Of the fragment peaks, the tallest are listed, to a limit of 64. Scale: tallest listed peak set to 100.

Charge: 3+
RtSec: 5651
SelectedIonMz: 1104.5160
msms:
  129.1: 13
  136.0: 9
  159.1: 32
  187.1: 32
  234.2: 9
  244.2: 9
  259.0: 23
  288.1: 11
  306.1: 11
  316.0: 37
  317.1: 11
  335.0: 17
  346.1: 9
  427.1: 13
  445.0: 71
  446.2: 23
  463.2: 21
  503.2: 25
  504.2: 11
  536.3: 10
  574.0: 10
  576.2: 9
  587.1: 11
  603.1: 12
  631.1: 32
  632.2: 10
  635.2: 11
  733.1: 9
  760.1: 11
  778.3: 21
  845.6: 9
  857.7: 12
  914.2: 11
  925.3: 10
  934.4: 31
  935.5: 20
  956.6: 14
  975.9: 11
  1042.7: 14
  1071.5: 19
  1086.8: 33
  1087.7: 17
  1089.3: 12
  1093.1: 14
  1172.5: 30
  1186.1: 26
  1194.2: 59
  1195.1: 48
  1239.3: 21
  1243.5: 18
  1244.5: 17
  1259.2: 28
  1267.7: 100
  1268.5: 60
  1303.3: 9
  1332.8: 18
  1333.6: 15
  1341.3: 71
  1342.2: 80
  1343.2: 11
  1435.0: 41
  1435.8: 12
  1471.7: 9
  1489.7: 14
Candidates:
#1 DAEEWFFSQSEELNKEVATHTEQIQTSK | 99%
PTMs: none; Calculated monoisotopic mass: 3310.5266 Da; Mass error: -0.1 ppm; Share of listed intensity explained: 57%; Observed mass: 3310.526 Da; Order taken from the database: D1-A2, S8-Q9, S10-E12, N14-K15, E16-V17, T21-Q23, S27-K28
Marked peaks: 234.2 -> y2 | 335.0 -> y3 | 463.2 -> y4 | 576.2 -> y5 | 934.4 -> y8 | 1071.5 -> y9 | 536.3 -> y9++ | 1172.5 -> y10 | 1243.5 -> y11 | 1471.7 -> y13 | 857.7 -> y15++ | 914.2 -> y16++ | 1086.8 -> y19++ | 1194.2 -> y21++ | 1267.7 -> y22++ | 845.6 -> y22+++ | 1341.3 -> y23++ | 956.6 -> y24+++ | 187.1 -> b2 | 316.0 -> b3 | 445.0 -> b4 | 631.1 -> b5 | 778.3 -> b6 | 925.3 -> b7 | 129.1 -> y1-H2O | 427.1 -> b4-H2O | 760.1 -> b6-H2O | 288.1 -> a3 | 1489.7 -> y25-H2O++ or b25++ | 159.1 -> imm(W) | 632.2 -> b5 iso1 | 935.5 -> y8 iso1 | 1244.5 -> y11 iso1

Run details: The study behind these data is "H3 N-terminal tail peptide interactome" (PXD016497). This sample is of Xenopus laevis origin. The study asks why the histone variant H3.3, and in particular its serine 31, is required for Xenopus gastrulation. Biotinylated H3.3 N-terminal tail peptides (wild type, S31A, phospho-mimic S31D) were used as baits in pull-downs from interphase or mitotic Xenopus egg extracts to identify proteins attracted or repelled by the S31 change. Enzyme used for proteolysis: trypsin. The mass spectrometer used was Orbitrap Fusion, with HCD as the fragmentation method. Expect fragment mass errors of up to 0.5 m/z.